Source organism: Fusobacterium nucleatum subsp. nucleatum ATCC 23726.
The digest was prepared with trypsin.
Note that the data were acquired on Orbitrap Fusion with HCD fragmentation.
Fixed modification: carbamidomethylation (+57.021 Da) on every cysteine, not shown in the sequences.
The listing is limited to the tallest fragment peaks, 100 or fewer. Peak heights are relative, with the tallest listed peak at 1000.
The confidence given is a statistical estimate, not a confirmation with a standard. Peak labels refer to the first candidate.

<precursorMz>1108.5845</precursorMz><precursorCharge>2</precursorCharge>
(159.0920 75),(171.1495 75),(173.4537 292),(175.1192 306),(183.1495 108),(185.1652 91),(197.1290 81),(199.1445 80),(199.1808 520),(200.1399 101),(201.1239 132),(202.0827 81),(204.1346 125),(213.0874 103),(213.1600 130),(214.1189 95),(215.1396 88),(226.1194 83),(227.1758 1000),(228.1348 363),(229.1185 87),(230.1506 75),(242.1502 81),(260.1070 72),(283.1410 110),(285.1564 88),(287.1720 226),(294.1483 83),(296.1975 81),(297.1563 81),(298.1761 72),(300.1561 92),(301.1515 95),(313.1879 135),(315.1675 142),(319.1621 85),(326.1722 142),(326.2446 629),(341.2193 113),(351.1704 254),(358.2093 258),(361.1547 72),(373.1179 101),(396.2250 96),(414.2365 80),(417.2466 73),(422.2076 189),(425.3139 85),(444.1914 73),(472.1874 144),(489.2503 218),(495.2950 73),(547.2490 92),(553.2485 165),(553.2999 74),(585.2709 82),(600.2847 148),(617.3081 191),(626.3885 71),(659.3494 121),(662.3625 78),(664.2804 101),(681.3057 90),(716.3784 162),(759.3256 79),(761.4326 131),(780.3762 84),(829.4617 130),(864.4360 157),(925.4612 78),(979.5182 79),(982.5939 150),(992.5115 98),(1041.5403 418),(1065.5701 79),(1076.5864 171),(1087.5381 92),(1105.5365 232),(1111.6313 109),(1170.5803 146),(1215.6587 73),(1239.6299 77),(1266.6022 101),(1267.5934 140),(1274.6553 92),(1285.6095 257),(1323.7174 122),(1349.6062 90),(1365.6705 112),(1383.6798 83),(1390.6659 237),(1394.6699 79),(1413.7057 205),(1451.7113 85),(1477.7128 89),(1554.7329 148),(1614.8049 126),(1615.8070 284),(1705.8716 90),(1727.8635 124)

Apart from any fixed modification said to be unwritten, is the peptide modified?
Yes, this peptide carries oxidation on M19.

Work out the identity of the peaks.
294.1483 y2 +M[+15.9949]K | 351.1704 y3 +G | 422.2076 y4 +A | 553.2485 y5 +M | 681.3057 y6 +Q | 780.3762 y7 +V | 1105.5365 y10 +PDI | 1349.6062 y12 +DE | 1477.7128 y13 +K | 227.1758 b2 +LI | 326.2446 b3 +V | 425.3139 b4 +V | 626.3885 b6 +NS | 982.5939 b9 +LKD | 1111.6313 b10 +E | 1323.7174 b12 +PD | 662.3625 b12²⁺ | 230.1506 y2-CH4SO | 287.1720 y3-CH4SO | 358.2093 y4-CH4SO | 489.2503 y5-CH4SO | 617.3081 y6-CH4SO | 664.2804 y6-NH3 | 716.3784 y7-CH4SO | 829.4617 y8-CH4SO | 1041.5403 y10-CH4SO | 1087.5381 y10-H2O | 1170.5803 y11-CH4SO | 1285.6095 y12-CH4SO | 1413.7057 y13-CH4SO | 1727.8635 y16-CH4SO | 199.1808 a2 | 1076.5864 parent-CH4SO²⁺ | 260.1070 internal MAG | 283.1410 internal VNS-H2O | 297.1563 internal NSL-H2O | 301.1515 internal VNS | 313.1879 internal VVN | 315.1675 internal NSL | 326.1722 internal PDI | 341.2193 internal IVQ | 414.2365 internal VNSL | 553.2999 internal PDIVQ

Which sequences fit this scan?
LIVVNSLKDEPDIVQMAGM[+15.9949]K (99%)
Another precursor seems to contribute: AIGDRVQIVGDDLFVTNTER, charge 2, m/z 1109.58; its peaks: 175.1192 y1 | 242.1502 b3 | 979.5182 y8 | 1239.6299 b12 | 1266.6022 y11 | 1365.6705 y12 | 1705.8716 y15